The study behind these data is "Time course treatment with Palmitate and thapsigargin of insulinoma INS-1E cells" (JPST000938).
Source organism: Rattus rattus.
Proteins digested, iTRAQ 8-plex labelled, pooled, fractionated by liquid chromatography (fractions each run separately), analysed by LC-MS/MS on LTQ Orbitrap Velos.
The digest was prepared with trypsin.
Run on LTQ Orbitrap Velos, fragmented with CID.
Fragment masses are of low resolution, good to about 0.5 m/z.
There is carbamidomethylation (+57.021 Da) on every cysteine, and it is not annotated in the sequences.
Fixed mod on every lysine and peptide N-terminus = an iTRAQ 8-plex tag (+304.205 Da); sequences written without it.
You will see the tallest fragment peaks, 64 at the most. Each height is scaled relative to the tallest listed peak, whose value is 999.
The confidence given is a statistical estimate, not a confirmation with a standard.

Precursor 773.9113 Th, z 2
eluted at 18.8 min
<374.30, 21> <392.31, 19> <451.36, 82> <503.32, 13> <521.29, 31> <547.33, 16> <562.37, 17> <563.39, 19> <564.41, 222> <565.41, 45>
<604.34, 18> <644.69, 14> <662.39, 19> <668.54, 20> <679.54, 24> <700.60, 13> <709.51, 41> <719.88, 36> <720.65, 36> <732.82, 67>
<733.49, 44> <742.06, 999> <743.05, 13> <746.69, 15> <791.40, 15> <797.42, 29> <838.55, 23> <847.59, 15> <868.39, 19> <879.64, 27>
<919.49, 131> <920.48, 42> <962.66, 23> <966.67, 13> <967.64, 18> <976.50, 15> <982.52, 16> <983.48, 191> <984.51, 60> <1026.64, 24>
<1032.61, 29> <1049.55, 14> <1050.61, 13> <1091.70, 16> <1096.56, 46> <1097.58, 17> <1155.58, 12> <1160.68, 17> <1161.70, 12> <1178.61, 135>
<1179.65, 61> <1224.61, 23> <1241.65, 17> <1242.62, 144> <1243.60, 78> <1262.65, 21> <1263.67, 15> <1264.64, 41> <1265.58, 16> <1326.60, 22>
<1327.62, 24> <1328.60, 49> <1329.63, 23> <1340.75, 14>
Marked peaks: y_1 451.36, y_2 564.41, y_3 679.54, y_5 879.64, y_6 1026.64, b_2 521.29, b_4 797.42, b_6 983.48, b_7 1096.56, y_4-17 733.49, y_2 isotope 565.41, b_6 isotope 984.51, b_7 isotope 1097.58
Leading candidate: SEM(ox)EADIK
Match confidence: confident
Runners-up: none found
Elemental formula: C51[13C]14H111N15[15N]2O23S; Cleavages seen: 6 of 7; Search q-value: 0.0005; Stretches of unproven order: S1-E2